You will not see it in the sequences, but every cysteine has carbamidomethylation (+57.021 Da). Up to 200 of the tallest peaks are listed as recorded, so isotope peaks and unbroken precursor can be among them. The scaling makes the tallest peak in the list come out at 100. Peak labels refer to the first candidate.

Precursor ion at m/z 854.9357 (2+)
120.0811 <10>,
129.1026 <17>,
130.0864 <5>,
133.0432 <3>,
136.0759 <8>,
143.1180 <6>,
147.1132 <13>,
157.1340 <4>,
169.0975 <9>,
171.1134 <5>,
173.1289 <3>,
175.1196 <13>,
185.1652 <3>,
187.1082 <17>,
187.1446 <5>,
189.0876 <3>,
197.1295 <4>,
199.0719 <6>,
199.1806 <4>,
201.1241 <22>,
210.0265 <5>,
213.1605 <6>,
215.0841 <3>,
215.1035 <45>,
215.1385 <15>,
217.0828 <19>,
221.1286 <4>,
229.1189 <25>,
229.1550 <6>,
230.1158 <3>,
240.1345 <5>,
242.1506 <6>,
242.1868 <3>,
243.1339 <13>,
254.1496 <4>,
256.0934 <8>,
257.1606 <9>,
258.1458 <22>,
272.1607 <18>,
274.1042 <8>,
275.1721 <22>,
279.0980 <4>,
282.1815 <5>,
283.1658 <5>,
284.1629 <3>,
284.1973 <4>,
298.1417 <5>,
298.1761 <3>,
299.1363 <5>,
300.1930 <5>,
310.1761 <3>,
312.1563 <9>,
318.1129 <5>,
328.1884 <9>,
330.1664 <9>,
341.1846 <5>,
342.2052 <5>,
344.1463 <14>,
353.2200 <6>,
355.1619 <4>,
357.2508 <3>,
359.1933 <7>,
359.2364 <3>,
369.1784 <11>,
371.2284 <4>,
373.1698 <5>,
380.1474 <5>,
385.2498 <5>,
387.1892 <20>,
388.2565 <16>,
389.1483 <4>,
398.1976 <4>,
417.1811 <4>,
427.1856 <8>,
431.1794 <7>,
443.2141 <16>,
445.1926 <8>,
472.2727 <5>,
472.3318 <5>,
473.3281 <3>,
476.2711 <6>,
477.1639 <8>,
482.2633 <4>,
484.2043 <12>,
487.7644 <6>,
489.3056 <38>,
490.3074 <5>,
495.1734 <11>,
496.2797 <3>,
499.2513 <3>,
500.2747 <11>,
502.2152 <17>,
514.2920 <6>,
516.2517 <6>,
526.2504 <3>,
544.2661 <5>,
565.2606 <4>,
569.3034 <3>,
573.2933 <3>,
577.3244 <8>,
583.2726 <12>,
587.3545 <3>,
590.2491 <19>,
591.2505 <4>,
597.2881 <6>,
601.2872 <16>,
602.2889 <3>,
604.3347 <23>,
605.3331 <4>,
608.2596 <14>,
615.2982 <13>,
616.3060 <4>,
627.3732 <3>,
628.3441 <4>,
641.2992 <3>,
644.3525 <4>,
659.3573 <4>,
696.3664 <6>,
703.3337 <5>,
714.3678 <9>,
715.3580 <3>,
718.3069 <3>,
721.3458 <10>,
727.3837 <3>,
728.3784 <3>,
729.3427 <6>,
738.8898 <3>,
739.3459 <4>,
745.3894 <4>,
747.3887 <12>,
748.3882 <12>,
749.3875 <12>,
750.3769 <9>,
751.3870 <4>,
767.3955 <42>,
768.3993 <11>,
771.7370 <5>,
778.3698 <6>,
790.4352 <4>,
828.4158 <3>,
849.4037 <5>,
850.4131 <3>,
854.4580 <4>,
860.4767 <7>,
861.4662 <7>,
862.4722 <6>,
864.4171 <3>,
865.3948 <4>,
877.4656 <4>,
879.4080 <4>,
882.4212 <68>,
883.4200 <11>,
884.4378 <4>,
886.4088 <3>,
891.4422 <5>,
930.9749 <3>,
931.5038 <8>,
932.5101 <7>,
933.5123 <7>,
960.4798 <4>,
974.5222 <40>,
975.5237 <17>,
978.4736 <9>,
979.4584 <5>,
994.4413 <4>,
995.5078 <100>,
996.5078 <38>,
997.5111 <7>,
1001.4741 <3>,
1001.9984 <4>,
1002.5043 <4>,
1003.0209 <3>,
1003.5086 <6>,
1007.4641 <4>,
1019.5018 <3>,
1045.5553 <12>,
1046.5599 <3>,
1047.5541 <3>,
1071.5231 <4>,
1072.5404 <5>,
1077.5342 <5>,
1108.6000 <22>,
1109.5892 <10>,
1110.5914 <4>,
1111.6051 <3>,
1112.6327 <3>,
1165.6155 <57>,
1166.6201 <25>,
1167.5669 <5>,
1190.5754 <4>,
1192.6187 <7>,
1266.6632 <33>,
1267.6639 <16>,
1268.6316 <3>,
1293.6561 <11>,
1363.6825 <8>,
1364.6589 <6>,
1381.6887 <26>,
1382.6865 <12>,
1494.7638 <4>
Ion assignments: y1 = 147.1132 | y2 = 275.1721 | y3 = 388.2565 | y4 = 489.3056 | y5 = 604.3347 | y6 = 767.3955 | y7 = 882.4212 | y8 = 995.5078 | y9 = 1108.6000 | y10 = 1165.6155 | y11 = 1266.6632 | y12 = 1381.6887 | y13 = 1494.7638 | b2 = 215.1035 | b3 = 328.1884 | b4 = 443.2141 | b5 = 544.2661 | b6 = 601.2872 | b7 = 714.3678 | y1-H2O = 129.1026 | y1-NH3 = 130.0864 | y2-H2O = 257.1606 | y2-NH3 = 258.1458 | y3-NH3 = 371.2284 | y6-H2O = 749.3875 | y6-NH3 = 750.3769 | y7-H2O = 864.4171 | y7-NH3 = 865.3948 | y8-NH3 = 978.4736 | y12-H2O = 1363.6825 | y12-NH3 = 1364.6589 | y13-H2O^2 = 738.8898 | b3-H2O = 310.1761 | b5-H2O = 526.2504 | b6-H2O = 583.2726 | a2 = 187.1082 | a3 = 300.1930 | a6 = 573.2933 | GI-CO internal = 143.1180 | GI internal = 171.1134 | TL-CO internal = 187.1446 | DT-CO internal = 189.0876 | TL-H2O internal = 197.1295 | DT-H2O internal = 199.0719 | DL-CO internal = 201.1241 | TL internal = 215.1385 | DT internal = 217.0828 | DL internal = 229.1189 | LQ internal = 242.1506 | TGI-H2O internal = 254.1496 | DTG-H2O internal = 256.0934 | TGI internal = 272.1607 | DTG internal = 274.1042 | DY internal = 279.0980 | GII internal = 284.1973 | LDT-H2O internal = 312.1563 | LDT internal = 330.1664 | IID internal = 342.2052 | DLD internal = 344.1463 | YDT internal = 380.1474 | LDTG internal = 387.1892 | DLDT internal = 445.1926 | DYDT internal = 495.1734 | Imm-Y = 136.0759 | y4 iso1 = 490.3074 | b6 iso1 = 602.2889 | y5 iso1 = 605.3331 | y6-NH3 iso1 = 751.3870 | y6 iso1 = 768.3993 | y7 iso1 = 883.4200 | y8 iso1 = 996.5078 | y8 iso2 = 997.5111 | y10 iso1 = 1166.6201 | y11 iso1 = 1267.6639 | y12 iso1 = 1382.6865
Call: VDLDTGIIDYDTLQK
Conf.: 99%
Other possibilities: nothing close
Modifications: none; Calculated monoisotopic mass: 1707.8567 Da; Precursor mass error: +0.1 ppm; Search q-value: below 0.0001; Source protein: Serine hydroxymethyltransferase (FUG_LOCUS356281, A0A2H3FG58); Species: Gibberella zeae; Residues the ladder does not order: V1-D2

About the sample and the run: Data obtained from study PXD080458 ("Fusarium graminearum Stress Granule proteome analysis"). organism=Fusarium graminearum. Sample details: extract: stress granule-enriched fraction. Cleavage enzyme: trypsin. Tandem mass spectra were obtained on Q Exactive.